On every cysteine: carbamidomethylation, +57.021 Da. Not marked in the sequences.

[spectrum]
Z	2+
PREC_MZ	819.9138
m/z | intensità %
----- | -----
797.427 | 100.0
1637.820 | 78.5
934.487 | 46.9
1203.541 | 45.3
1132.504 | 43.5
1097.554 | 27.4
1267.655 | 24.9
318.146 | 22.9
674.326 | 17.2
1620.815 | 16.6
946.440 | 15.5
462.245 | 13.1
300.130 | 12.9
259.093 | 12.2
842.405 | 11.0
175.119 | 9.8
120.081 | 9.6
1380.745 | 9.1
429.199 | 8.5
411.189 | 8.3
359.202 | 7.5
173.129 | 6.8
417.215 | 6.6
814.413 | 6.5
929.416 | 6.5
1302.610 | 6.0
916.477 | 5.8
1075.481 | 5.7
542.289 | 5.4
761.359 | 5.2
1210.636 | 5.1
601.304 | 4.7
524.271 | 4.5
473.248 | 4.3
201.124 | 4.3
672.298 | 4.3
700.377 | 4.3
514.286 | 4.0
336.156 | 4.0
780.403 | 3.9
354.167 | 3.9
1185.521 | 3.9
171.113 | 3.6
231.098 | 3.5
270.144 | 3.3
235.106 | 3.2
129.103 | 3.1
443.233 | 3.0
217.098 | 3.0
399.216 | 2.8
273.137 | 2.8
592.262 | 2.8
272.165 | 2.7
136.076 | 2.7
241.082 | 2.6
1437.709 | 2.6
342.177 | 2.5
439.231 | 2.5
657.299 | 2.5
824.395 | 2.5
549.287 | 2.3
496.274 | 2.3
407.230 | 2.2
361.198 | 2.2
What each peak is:
797.427,y7
934.487,y8
1097.554,y9
1267.655,y11
462.245,int(HPVQ)
259.093,b2
842.405,b7
175.119,y1
1380.745,y12
429.199,b4
411.189,b4-H2O
359.202,y3
814.413,a7
916.477,y8-H2O
542.289,b5
1210.636,y10
601.304,y5
524.271,b5-H2O
473.248,y4
700.377,y6
514.286,a5
780.403,y7-NH3
354.167,b3-H2O
171.113,int(IG)
231.098,a2
399.216,y7^2
136.076,imm. Y
241.082,b2-H2O
342.177,y3-NH3
439.231,int(PVQN)
824.395,b7-H2O
Hits: {"EEIGLYHPVQNPSR": "99%"}
Mods: none
Calculated monoisotopic mass: 1637.8162 Da
Error: -1.9 ppm
Matched intensity: 50%
Cleavages seen: 11 of 13
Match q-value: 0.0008
From protein: Small ribosomal subunit protein bS16 (rpsP, A0ABY3YXC1)
Position in protein: 35-48
Protein's organism: Streptomyces rimosus
Neutral mass: 1637.813 Da
Specificity: one end was not made by the enzyme
Residues whose order the peaks leave open: P12-S13

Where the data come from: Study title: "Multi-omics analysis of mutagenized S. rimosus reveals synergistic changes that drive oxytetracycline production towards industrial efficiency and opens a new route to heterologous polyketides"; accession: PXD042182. Species: Streptomyces rimosus subsp. rimosus. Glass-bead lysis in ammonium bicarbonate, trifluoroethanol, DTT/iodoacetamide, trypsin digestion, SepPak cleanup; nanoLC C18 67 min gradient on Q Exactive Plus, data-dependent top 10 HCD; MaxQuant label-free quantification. The sample was digested using trypsin. The peak lists were processed by MaxQuant, which moves fragments of known charge to their 1+ m/z.